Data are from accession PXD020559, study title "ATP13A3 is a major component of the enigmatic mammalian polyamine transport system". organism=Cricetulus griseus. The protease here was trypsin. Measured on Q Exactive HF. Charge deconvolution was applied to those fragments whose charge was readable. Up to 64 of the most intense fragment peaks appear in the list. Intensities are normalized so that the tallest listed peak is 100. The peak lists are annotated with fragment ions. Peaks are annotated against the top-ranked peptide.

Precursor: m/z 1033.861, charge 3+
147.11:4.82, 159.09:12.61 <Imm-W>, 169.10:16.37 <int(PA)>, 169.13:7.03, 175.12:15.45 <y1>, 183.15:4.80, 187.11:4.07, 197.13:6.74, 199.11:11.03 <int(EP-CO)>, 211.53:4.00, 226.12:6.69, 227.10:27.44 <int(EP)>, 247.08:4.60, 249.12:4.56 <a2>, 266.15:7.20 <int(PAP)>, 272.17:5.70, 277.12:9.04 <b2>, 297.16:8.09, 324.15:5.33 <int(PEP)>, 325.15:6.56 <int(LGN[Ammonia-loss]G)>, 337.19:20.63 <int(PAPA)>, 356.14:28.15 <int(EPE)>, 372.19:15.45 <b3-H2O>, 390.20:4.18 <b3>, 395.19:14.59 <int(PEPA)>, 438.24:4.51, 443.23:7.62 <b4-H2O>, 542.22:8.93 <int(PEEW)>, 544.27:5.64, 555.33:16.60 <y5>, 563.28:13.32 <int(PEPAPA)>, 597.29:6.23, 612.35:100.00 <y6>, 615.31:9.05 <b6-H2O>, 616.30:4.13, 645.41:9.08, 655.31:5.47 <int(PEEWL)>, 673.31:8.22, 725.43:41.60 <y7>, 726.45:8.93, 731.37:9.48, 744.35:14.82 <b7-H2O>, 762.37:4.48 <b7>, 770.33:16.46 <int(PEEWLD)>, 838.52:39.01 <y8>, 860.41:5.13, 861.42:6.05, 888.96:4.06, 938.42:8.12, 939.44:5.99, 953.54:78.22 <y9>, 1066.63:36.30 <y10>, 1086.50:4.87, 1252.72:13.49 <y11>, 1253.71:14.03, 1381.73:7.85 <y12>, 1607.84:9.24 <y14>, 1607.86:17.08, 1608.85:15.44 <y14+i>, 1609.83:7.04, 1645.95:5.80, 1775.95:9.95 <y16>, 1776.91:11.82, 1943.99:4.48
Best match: EFLAATEPEPAPAPAPEEWLDILGN[Ammonia-loss]GLLR (0.70)
Precursor neutral mass: 3098.561 Da